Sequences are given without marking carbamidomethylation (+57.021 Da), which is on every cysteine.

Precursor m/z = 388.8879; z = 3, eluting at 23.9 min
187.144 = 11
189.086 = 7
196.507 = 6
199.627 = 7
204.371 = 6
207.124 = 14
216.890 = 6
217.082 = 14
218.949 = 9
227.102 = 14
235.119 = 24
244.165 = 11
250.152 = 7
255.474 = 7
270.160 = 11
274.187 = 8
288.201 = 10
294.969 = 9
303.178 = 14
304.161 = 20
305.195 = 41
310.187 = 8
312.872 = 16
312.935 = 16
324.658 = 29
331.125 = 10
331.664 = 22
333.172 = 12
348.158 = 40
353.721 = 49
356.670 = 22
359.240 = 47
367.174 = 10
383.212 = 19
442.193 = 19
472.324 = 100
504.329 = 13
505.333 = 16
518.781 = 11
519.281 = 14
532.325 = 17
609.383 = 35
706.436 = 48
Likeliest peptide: KDTNPHLALR
Assignment confidence: high
Could also be: none found
Modifications: none
Theoretical neutral mass: 1163.6411 Da
Source protein: Putative iron-sulfur protein (CTHT_0071210, G0SFK9)
Protein positions: 709-718
Protein's organism: Chaetomium thermophilum
Order taken from the database: D2-N4, L9-R10
Explained peaks: [(189.086, "int(DT-CO)"), (207.124, "int(PH-CO)"), (217.082, "int(DT)"), (227.102, "b2-NH3"), (235.119, "int(PH)"), (288.201, "y2"), (305.195, "y5 2+"), (331.125, "int(DTN)"), (353.721, "y6 2+"), (359.240, "y3"), (383.212, "prec-NH3 3+"), (442.193, "b4-NH3"), (472.324, "y4"), (518.781, "y9 2+"), (519.281, "y9 2+ isotope"), (532.325, "int(PHLAL)"), (609.383, "y5"), (706.436, "y6")]

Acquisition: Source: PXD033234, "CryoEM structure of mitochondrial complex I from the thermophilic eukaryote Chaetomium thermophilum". Organism of origin: Thermochaetoides thermophila. Purified complex I reduced with TCEP, alkylated with IAA, digested on S-Trap, C18 desalted; nanoLC on 50 cm C18 column, 45 min gradient, Orbitrap Fusion Lumos data-dependent HCD. Sample conditions: material: purified mitochondrial complex I. Enzymatic digestion was performed using trypsin. The mass spectrometer used was Orbitrap Fusion Lumos, with HCD as the fragmentation method.